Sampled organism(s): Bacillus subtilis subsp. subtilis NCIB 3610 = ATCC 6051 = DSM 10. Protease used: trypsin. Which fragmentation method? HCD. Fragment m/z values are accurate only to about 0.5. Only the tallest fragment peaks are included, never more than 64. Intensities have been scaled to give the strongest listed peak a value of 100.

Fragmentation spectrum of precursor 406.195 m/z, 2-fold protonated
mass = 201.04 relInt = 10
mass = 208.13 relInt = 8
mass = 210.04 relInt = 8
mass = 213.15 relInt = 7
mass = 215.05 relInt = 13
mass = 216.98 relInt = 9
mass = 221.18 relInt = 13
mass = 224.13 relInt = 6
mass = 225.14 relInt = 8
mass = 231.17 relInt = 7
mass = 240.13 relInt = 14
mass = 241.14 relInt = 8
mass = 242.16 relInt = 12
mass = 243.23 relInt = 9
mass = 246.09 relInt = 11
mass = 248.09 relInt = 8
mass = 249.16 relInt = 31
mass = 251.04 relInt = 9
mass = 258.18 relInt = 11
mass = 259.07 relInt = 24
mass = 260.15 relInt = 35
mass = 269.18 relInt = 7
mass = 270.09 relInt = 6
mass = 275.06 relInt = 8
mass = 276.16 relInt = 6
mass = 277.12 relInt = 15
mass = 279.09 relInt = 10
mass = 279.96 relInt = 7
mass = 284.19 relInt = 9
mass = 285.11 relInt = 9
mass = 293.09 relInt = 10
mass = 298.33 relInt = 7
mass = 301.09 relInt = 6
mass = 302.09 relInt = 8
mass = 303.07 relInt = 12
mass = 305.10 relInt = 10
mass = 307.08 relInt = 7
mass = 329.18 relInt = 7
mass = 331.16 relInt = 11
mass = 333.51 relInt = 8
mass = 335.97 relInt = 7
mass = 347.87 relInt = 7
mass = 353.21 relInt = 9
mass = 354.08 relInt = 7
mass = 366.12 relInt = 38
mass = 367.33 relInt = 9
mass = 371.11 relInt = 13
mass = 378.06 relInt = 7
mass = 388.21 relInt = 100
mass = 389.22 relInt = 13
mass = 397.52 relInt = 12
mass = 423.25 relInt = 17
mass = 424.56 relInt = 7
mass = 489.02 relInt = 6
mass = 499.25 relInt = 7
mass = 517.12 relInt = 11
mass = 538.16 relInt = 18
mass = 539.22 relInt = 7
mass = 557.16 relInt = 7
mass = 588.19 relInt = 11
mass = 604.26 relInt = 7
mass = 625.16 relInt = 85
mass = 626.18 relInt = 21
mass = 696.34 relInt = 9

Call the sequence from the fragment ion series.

For precursor m/z 406.195 and charge 2+: neutral mass 810.375 Da.

y ions: C-terminus first, starting mass water plus a proton (19.018):
y2 260.15: +241.13 = a gap consistent with K/Q + L/I
y3 423.25: +163.10 = Y
y4 538.16: +114.91 = D
y5 625.16: +87.00 = S
y6 696.34: +71.18 = A
Difference between MH+ and the last y ion: 115.04 = D

What the steps support is DASDY<241.13>; they leave the rest open.

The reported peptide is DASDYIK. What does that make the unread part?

IK weighs 241.179, for the gap of 241.13.
The peptide's calculated mass is 810.376 Da.

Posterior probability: 0.99
Explained peaks: 260.15: y_2 | 423.25: y_3 | 538.16: y_4 | 625.16: y_5 | 696.34: y_6 | 242.16: y_2-H2O | 371.11: b_4-H2O | 246.09: a_3 | 539.22: y_4 isotope | 626.18: y_5 isotope